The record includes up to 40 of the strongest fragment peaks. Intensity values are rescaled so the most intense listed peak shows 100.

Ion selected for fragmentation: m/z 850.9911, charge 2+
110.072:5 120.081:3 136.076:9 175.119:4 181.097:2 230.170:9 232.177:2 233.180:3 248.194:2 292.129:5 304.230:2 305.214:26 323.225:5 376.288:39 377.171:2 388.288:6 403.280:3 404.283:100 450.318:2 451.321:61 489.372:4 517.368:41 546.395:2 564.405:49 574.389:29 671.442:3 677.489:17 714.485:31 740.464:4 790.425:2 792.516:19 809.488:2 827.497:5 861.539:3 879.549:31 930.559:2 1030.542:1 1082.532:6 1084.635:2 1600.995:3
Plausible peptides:
1) (+304.21)-VLGPC(+47.98)SDILK(+304.21)	90%
Elemental formula: C62[13C]14H131N13[15N]4O23S
Monoisotopic mass: 1699.9676 Da
Explained intensity: 78%
Bond coverage: 9 of 9
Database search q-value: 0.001
Protein: cAMP-dependent protein kinase type I-alpha regulatory subunit (PRKAR1A, P10644)
Location: 358-367
Protein's organism: Homo sapiens
Order not fixed by the main ion series: none
Fragment annotation:
305.214  tag ion
376.288  a1
404.283  b1
451.321  y1
489.372  a2
517.368  b2
546.395  a3
564.405  y2
574.389  b3
671.442  b4
677.489  y3
792.516  y4
861.539  y5-H2O
879.549  y5
1030.542  y6

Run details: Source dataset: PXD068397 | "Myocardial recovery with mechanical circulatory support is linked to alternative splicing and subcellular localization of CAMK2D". The sample is from Homo sapiens. The protease used was trypsin. Spectrometer: Q Exactive HF-X. Multiply charged fragments may be listed at their singly charged m/z, since the data were charge-deconvoluted.